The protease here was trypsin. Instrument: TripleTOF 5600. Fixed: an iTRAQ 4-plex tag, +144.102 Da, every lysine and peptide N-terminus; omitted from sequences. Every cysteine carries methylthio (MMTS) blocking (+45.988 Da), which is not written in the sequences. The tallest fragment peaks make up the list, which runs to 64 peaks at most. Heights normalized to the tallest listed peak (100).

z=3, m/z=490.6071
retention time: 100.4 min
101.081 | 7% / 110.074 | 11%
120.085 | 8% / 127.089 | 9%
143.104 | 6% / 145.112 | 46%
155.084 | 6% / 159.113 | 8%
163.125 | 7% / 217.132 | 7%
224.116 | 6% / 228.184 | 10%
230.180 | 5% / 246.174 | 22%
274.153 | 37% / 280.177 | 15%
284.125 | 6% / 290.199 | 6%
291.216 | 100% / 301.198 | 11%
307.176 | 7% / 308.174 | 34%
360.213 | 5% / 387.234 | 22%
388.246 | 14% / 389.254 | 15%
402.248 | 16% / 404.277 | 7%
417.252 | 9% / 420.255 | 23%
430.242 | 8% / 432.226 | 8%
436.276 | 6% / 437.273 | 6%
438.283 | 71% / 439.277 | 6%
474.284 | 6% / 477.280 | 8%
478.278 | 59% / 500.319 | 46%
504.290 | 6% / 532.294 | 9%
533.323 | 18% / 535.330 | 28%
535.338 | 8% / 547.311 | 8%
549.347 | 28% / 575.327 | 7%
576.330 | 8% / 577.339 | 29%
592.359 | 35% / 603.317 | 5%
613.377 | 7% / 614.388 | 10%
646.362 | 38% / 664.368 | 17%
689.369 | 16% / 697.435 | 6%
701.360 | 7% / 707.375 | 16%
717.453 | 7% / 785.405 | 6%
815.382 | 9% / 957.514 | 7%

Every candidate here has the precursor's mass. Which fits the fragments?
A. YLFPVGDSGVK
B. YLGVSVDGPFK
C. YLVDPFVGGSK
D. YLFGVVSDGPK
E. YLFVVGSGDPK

B, that is, YLGVSVDGPFK.

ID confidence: very strong
Peaks accounted for:
280.177 → a1
291.216 → y1
308.174 → b1
438.283 → y2
478.278 → b3
535.338 → y3
575.327 → y4-17
577.339 → b4
592.359 → y4
646.362 → b5-18
664.368 → b5
689.369 → y5-18
707.375 → y5